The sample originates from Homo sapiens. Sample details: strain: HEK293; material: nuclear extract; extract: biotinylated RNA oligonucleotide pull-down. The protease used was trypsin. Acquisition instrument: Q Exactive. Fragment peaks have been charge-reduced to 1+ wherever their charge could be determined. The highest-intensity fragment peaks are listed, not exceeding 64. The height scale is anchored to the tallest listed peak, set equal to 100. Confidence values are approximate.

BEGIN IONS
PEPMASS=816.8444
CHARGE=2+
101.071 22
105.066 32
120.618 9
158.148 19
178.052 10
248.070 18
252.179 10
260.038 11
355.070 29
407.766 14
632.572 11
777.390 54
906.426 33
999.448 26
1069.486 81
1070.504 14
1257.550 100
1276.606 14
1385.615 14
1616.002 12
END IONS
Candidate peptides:
1) SC[Carbamidomethyl]QGMYETMEQLR, probability 90%
Mods: carbamidomethylation on C2
Chemical formula: C65H105N19O24S3
Precursor neutral mass: 1631.674 Da
Marked peaks:
* 777.390 = y6+
* 906.426 = y7+
* 1069.486 = y8+
* 1257.550 = y10+
* 1385.615 = y11+
* 248.070 = b2+
* 101.071 = immonium Q